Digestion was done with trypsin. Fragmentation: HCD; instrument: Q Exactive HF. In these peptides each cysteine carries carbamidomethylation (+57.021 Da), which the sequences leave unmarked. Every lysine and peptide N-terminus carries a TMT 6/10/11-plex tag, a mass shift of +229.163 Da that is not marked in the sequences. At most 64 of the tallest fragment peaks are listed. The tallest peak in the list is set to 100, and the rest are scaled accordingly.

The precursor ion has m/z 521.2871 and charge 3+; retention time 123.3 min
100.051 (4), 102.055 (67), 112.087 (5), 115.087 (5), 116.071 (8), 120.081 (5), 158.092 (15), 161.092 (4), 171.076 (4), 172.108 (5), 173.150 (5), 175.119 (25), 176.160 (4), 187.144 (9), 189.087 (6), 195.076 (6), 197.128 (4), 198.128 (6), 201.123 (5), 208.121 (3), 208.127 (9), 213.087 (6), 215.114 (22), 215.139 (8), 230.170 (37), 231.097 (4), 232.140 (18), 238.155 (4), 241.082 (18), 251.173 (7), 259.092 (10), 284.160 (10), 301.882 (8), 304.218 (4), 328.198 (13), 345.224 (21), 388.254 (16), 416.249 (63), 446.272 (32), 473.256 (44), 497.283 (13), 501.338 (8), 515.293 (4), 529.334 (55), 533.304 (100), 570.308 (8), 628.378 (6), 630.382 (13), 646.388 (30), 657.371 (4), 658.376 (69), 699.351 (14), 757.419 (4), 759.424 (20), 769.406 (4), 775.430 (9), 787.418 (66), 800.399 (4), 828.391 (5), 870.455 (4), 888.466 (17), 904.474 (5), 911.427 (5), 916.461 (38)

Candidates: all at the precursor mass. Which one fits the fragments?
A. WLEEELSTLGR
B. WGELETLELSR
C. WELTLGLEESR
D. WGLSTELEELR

A fits best.

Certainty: very high
Peak annotations: y1 175.119, y2 232.140, y3 345.224, y4 446.272, y5 533.304, y6 646.388, y7 775.430, y8 904.474, b1 416.249, b2 529.334, b3 658.376, b4 787.418, b5 916.461, y1-NH3 158.092, y2-NH3 215.114, y3-NH3 328.198, y5-H2O 515.293, y6-H2O 628.378, y7-H2O 757.419, b4-H2O 769.406, a1 388.254, a2 501.338, a3 630.382, a4 759.424, a5 888.466, internal ST-CO 161.092, internal ST-H2O 171.076, internal TL-CO 187.144, internal ST 189.087, internal TL-H2O 197.128, internal LS 201.123, internal TL 215.139, internal EE-CO 231.097, internal EE-H2O 241.082, internal EE 259.092, imm. E 102.055, imm. R-NH3 112.087, cleaved tag 230.170